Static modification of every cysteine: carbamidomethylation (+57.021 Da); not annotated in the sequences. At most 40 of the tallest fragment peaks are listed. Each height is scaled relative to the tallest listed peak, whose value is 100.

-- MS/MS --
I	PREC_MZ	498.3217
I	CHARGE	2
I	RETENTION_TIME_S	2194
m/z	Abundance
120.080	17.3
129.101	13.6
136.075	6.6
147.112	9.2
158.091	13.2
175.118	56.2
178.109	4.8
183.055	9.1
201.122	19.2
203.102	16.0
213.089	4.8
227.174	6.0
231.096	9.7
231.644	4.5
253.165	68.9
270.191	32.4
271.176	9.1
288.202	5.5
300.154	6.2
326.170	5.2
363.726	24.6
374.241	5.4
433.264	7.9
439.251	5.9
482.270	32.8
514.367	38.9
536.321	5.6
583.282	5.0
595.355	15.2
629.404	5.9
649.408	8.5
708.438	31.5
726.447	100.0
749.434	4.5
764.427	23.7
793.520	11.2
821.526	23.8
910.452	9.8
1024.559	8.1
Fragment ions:
  175.118 y1 +R
  288.202 y2 +L
  514.367 y4 +LL
  726.447 y6 +PD
  363.726 y6²⁺
  270.191 b2 +LR
  482.270 b4 +PD
  595.355 b5 +L
  708.438 b6 +L
  821.526 b7 +L
  158.091 y1-NH3
  271.176 y2-NH3
  433.264 y7-NH3²⁺
  253.165 b2-NH3
  227.174 int. LL
  326.170 int. PDL
  439.251 int. PDLL
Putative peptide: LRPDLLLR
Est. probability: 0.99
Modified residues: none
Bond coverage: 5 of 7
Protein match: Abhydrolase domain-containing protein lid-1 (lid-1, O02218)
Location: 224-231
Taxon: Caenorhabditis elegans
Measured neutral mass: 994.629 Da
Order taken from the database: L1-R2, P3-D4

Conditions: The biological material was derived from Caenorhabditis elegans. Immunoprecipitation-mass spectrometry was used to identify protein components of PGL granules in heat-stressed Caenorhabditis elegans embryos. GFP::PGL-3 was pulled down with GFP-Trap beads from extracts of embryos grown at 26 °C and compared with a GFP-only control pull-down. Experimental condition: material: embryos; treatment: heat stress (26 °C); extract: GFP-Trap immunoprecipitation. Digestion was done with trypsin. MS2 spectra: HCD, acquired on Orbitrap Exploris 480.